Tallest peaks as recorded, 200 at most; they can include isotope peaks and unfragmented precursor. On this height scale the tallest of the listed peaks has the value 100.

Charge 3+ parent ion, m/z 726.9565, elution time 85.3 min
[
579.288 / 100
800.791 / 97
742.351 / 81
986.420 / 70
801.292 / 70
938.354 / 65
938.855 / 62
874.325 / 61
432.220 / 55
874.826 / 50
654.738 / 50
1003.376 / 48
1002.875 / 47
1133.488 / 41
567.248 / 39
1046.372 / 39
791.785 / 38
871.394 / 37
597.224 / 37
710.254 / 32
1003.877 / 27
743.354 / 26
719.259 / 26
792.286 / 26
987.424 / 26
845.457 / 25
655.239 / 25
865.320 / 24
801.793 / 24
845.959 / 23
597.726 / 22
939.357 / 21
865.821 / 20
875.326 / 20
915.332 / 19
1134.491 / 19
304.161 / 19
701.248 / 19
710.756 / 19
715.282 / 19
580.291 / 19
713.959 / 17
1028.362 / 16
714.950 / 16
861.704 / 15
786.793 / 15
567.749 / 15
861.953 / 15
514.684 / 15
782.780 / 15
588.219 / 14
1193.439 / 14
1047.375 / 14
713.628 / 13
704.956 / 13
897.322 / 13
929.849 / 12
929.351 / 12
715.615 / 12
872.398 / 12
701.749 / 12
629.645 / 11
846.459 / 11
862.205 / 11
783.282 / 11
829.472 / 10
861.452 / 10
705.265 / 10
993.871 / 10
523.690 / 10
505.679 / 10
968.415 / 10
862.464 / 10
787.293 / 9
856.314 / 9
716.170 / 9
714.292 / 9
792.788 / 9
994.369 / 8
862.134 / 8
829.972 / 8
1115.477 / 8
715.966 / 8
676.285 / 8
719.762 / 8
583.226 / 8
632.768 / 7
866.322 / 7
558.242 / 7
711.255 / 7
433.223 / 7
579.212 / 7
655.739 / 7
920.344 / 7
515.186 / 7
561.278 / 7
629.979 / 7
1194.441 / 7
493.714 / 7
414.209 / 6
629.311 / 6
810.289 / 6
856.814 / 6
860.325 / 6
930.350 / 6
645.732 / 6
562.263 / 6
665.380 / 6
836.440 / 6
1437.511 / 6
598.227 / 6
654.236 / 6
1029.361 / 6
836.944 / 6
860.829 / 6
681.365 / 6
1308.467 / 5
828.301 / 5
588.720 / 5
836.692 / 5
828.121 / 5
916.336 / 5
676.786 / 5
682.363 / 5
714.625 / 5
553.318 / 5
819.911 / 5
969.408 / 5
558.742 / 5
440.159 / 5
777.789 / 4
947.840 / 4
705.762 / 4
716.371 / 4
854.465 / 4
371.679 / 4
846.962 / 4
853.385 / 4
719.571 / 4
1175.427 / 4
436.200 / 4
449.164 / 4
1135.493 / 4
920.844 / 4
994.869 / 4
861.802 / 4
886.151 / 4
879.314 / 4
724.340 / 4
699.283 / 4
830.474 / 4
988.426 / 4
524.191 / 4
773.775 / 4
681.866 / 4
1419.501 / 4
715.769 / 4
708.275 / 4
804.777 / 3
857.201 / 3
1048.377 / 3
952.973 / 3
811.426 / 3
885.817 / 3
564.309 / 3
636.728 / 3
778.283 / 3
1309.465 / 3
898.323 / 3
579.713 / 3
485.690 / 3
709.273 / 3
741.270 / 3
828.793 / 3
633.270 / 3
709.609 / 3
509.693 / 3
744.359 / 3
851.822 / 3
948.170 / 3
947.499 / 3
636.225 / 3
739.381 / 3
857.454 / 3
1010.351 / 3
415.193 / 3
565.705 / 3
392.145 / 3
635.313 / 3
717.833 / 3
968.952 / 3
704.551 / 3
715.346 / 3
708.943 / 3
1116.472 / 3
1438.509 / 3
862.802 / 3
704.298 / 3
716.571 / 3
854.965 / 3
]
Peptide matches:
  EHEEESSSMFDEYFQER (confident)
Mods: none | Chemical formula: C92H127N23O37S | Precursor error: -0.3 ppm | Explained intensity: 75% | Observed mass: 2177.848 Da
Matched peaks:
304.161 y2+
432.220 y3+
579.288 y4+
742.351 y5+
371.679 y5++
871.394 y6+
436.200 y6++
986.420 y7+
493.714 y7++
1133.488 y8+
567.248 y8++
632.768 y9++
676.285 y10++
654.236 b5+
741.270 b6+
828.301 b7+
915.332 b8+
1046.372 b9+
523.690 b9++
1193.439 b10+
597.224 b10++
1308.467 b11+
654.738 b11++
1437.511 b12+
719.259 b12++
800.791 b13++
874.325 b14++
938.354 b15++
1002.875 b16++
414.209 y3-H2O+
415.193 y3-NH3+
561.278 y4-H2O+
562.263 y4-NH3+
724.340 y5-H2O+
853.385 y6-H2O+
968.415 y7-H2O+
1115.477 y8-H2O+
558.242 y8-H2O++
636.225 b5-H2O+
810.289 b7-H2O+
897.322 b8-H2O+
449.164 b8-H2O++
1028.362 b9-H2O+
514.684 b9-H2O++
1175.427 b10-H2O+
588.219 b10-H2O++
645.732 b11-H2O++
1419.501 b12-H2O+
710.254 b12-H2O++
791.785 b13-H2O++
865.320 b14-H2O++
929.351 b15-H2O++
993.871 b16-H2O++
392.145 internal FDE
433.223 y3+ isotope
515.186 b9-H2O++ isotope
524.191 b9++ isotope
558.742 y8-H2O++ isotope
567.749 y8++ isotope
580.291 y4+ isotope
588.720 b10-H2O++ isotope
597.726 b10++ isotope
598.227 b10++ 2nd isotope
633.270 y9++ isotope
655.239 b11++ isotope
655.739 b11++ 2nd isotope
676.786 y10++ isotope
710.756 b12-H2O++ isotope
711.255 b12-H2O++ 2nd isotope
719.762 b12++ isotope
743.354 y5+ isotope
744.359 y5+ 2nd isotope
792.286 b13-H2O++ isotope
792.788 b13-H2O++ 2nd isotope
801.292 b13++ isotope
801.793 b13++ 2nd isotope
865.821 b14-H2O++ isotope
866.322 b14-H2O++ 2nd isotope
872.398 y6+ isotope
874.826 b14++ isotope
875.326 b14++ 2nd isotope
898.323 b8-H2O+ isotope
916.336 b8+ isotope
929.849 b15-H2O++ isotope
930.350 b15-H2O++ 2nd isotope
938.855 b15++ isotope
939.357 b15++ 2nd isotope
987.424 y7+ isotope
988.426 y7+ 2nd isotope
994.369 b16-H2O++ isotope
994.869 b16-H2O++ 2nd isotope
1003.376 b16++ isotope
1003.877 b16++ 2nd isotope
1029.361 b9-H2O+ isotope
1047.375 b9+ isotope
1048.377 b9+ 2nd isotope
1116.472 y8-H2O+ isotope
1134.491 y8+ isotope
1135.493 y8+ 2nd isotope
1194.441 b10+ isotope
1309.465 b11+ isotope
1438.509 b12+ isotope

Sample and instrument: The sample under study is from Mus musculus. Conditions of this sample: strain: mouse embryonic stem cells; material: nuclear extract; treatment: DSSO cross-linking; extract: anti-ARID1A immunoprecipitation, high-pH reversed-phase fractionated. Protein cleavage by trypsin. The fragmentation method was CID, and the measurements were made on Orbitrap Fusion Lumos.